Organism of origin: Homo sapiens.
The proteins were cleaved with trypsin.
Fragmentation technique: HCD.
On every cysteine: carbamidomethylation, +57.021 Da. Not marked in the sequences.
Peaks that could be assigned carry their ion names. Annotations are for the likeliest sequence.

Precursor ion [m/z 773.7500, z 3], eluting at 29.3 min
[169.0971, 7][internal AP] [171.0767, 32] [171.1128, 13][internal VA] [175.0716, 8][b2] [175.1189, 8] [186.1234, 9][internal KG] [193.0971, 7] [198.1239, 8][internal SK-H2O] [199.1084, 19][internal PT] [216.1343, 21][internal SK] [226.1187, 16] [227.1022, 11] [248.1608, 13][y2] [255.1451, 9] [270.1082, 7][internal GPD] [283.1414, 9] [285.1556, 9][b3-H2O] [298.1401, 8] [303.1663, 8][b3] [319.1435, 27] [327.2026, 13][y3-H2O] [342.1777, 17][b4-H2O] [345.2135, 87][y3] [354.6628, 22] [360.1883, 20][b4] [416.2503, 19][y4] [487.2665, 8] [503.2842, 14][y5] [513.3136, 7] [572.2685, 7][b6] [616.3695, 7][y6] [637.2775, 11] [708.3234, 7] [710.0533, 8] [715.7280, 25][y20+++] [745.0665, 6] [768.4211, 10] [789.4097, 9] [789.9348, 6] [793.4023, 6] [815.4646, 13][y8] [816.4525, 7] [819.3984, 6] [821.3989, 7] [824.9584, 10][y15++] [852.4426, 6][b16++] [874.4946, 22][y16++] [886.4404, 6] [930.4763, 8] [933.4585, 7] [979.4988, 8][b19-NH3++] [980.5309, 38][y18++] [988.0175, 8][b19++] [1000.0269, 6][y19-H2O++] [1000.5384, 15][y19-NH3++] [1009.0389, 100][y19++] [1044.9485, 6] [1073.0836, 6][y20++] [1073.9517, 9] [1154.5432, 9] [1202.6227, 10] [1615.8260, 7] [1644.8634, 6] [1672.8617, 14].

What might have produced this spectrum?
SSKGPDVAYRVTKDAQLSAPTK (0.99)